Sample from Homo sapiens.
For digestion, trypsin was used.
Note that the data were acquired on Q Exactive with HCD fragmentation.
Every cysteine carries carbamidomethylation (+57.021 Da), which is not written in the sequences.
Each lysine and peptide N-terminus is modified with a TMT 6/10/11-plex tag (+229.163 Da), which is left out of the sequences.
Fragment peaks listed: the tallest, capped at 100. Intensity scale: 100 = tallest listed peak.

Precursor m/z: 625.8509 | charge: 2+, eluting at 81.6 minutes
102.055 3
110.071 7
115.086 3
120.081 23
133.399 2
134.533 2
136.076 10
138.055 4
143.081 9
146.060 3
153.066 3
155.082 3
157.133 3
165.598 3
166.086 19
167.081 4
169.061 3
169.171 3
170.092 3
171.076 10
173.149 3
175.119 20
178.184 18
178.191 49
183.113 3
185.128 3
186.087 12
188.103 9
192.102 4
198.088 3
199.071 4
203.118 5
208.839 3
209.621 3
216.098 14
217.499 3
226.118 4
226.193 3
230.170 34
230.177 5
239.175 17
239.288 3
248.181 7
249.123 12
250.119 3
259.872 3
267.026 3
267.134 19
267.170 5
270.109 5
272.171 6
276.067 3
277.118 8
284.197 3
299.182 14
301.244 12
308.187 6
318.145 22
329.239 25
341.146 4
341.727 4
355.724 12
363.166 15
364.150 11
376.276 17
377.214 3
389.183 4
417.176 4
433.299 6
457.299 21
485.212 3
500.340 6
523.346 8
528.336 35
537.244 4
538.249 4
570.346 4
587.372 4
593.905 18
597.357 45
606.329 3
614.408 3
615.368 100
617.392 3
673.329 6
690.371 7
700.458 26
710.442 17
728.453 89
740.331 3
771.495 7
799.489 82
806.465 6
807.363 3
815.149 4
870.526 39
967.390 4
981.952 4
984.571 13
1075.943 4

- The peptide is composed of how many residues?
  10 amino acid residues.

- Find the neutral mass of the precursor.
  The value is 1249.687 Da, the product of (m/z − 1.00728) and 2.

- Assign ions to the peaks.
  166.09 [y(1)], 267.13 [y(2)], 329.24 [b(1)], 457.30 [b(2)], 528.34 [b(3)], 615.37 [b(4)], 728.45 [b(5)], 799.49 [b(6)], 870.53 [b(7)], 984.57 [b(8)], 249.12 [y(2)-18], 363.17 [y(3)-18], 364.15 [y(3)-17], 597.36 [b(4)-18], 710.44 [b(5)-18], 301.24 [a(1)], 500.34 [a(3)], 587.37 [a(4)], 700.46 [a(5)], 771.50 [a(6)], 115.09 [int(AA-28)], 143.08 [int(AA)], 157.13 [int(LA-28)], 185.13 [int(LA)], 186.09 [int(AN)], 188.10 [int(NT-28)], 198.09 [int(NT-18)], 216.10 [int(NT)], 120.08 [immonium F], 230.17 [whole tag]

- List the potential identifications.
  VQASLAANTF (confidence 99%)

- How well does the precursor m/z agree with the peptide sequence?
  We calculate m/z 625.8507, so the error is +0.2 ppm.

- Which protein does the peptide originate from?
  Transcription factor BTF3 (BTF3, P20290), residues 123 to 132.

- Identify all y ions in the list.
  y1 and y2.

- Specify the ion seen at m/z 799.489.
  That's b(6) at m/z 799.489, in other words the first 6 residues (VQASLA), charge 1+.